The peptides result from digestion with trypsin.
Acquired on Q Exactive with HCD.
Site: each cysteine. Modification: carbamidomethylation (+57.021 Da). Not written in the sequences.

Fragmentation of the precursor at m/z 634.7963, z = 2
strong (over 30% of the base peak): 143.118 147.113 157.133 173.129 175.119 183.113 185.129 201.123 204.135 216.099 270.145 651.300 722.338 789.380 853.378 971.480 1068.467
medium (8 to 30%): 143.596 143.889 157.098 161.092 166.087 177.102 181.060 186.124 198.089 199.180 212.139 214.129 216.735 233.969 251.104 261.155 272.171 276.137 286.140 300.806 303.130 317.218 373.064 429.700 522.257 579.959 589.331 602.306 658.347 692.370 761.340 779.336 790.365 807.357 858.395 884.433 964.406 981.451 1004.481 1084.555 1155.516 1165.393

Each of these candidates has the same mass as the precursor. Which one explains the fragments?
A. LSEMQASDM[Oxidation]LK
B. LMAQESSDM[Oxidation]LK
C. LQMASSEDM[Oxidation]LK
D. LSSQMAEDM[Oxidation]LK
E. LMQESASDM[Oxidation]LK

The answer is D.

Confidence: 99%
Peaks accounted for: 147.11 is y1 | 173.13 is a2 | 183.11 is b2-H2O | 201.12 is b2 | 270.15 is b3-H2O | 303.13 is int. SSQ | 522.26 is y4 | 651.30 is y5 | 722.34 is y6 | 789.38 is y7-CH4SO | 853.38 is y7 | 964.41 is y8-NH3 | 1068.47 is y9